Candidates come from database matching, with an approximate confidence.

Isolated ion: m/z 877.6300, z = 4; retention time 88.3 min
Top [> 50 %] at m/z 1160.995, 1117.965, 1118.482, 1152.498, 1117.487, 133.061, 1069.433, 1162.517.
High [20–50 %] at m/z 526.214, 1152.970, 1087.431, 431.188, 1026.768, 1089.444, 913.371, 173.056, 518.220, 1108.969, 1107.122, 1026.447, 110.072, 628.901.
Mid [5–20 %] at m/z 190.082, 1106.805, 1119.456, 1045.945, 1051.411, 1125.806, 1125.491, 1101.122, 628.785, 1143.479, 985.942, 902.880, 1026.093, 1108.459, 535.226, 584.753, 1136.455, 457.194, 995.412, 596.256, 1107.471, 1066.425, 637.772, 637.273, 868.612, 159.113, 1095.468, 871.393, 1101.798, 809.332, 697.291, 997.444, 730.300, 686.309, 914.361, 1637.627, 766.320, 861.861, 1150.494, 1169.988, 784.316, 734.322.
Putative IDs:
1. GSAGHWTSESSVSGSTGQWHSESGSFRPDSPGSGN picked at isotope +1 [65%]
2. GSAGHWTSESSVSGSTGQ(deam)WHSESGSFRPDSPGSGN [20%]
Either deamidation, or the instrument picked a heavier isotope.
Source protein: Fibrinogen alpha chain (FGA, P02671)
Protein's organism: Homo sapiens
Matched peaks (top candidate): imm H at 110.072 | y1+ at 133.061 | y2-NH3+ at 173.056 | y2+ at 190.082 | y5+ at 431.188 | b9++ at 457.194 | y6+ at 518.220 | b11-H2O++ at 535.226 | b12-H2O++ at 584.753 | b6+ at 596.256 | b13++ at 637.273 | b13++ iso1 at 637.772 | y14++ at 697.291 | y8+ at 730.300 | b8-H2O+ at 766.320 | y16++ at 809.332 | b9+ at 913.371 | b30+++ at 1026.093 | b11-H2O+ at 1069.433 | b11+ at 1087.431 | y22-H2O++ at 1108.459 | y22-NH3++ at 1108.969 | y22++ at 1117.487 | b34+++ at 1125.491 | y34+++ at 1150.494 | y23-NH3++ at 1152.498 | y23++ at 1160.995

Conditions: Species of origin: Homo sapiens. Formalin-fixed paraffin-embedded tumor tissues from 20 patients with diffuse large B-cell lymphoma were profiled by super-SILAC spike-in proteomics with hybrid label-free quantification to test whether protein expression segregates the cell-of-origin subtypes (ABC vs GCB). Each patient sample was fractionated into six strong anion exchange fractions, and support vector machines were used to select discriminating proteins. Sample details: material: formalin-fixed paraffin-embedded tumor tissue; clinical group: diffuse large B-cell lymphoma; mixed: patient tumor and super-SILAC cell line standard; extract: tryptic peptides, strong anion exchange fractionation. These are HCD spectra.